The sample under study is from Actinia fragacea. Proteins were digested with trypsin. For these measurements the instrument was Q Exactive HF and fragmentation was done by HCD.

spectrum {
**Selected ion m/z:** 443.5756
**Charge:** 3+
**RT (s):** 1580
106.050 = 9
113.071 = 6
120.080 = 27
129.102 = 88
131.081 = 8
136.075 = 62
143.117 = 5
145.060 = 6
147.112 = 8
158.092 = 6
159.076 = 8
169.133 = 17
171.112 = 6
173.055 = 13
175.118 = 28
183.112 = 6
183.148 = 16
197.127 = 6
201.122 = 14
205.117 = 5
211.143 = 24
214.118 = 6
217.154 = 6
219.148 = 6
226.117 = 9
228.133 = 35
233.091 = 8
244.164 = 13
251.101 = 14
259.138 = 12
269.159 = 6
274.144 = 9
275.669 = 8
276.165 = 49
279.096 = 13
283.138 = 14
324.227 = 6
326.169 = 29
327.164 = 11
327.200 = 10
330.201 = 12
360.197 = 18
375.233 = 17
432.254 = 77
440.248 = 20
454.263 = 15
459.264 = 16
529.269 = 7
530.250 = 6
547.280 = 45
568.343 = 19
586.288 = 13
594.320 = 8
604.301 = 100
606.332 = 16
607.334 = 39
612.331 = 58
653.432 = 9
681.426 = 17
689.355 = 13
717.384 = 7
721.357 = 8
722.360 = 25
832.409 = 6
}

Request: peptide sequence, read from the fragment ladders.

The precursor at m/z 443.5756 with charge 3+ has a neutral mass of 1327.705 Da.

y ions read from the C-terminal end; the starting point is water plus a proton (19.018):
y1 175.118: +156.100 = R
y2 276.165: +101.047 = T
y3 375.233: +99.068 = V
y4 432.254: +57.021 = G
y5 547.280: +115.026 = maybe D
y6 604.301: +57.021 = G
y7 717.384: +113.083 = L/I
y8 832.409: +115.025 = D
Gap from the last y ion to MH+: 496.30 = an open gap

The b ions, taken from the N-terminus, build up from a proton (1.007):
b2 159.076: +158.069 = a gap consistent with A + S, or G + T
b? 612.331: +453.255 = an open gap

Joining the ladders at b 159.076 and y 832.409: 338.23 = an open gap

These singly charged ions give only part of the sequence: (158.069 Da)(338.23 Da)DLG(115.026 Da)GVTR. I and L are not distinguished.

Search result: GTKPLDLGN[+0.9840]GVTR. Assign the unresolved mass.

158.069: GT, 158.069 by calculation
338.23: KPL, 338.232 by calculation
115.026: N[+0.9840], 115.027 by calculation
The whole peptide comes to 1327.710 Da, against 1327.705 measured.

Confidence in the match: high
Ions assigned: y6 = 604.301 | y4 = 432.254 | b6 = 612.331 | y2 = 276.165 | y5 = 547.280 | internal PLD = 326.169 | y1 = 175.118 | y3 = 375.233 | internal KPLD = 454.263 | y6-H2O = 586.288 | y2-NH3 = 259.138 | internal TKP = 327.200 | y5 2+ = 274.144 | b6-H2O = 594.320 | b2 = 159.076 | a2 = 131.081 | y5-H2O = 529.269 | y7 = 717.384 | y1-NH3 = 158.092 | b3-H2O = 269.159 | y5-NH3 = 530.250 | y8 = 832.409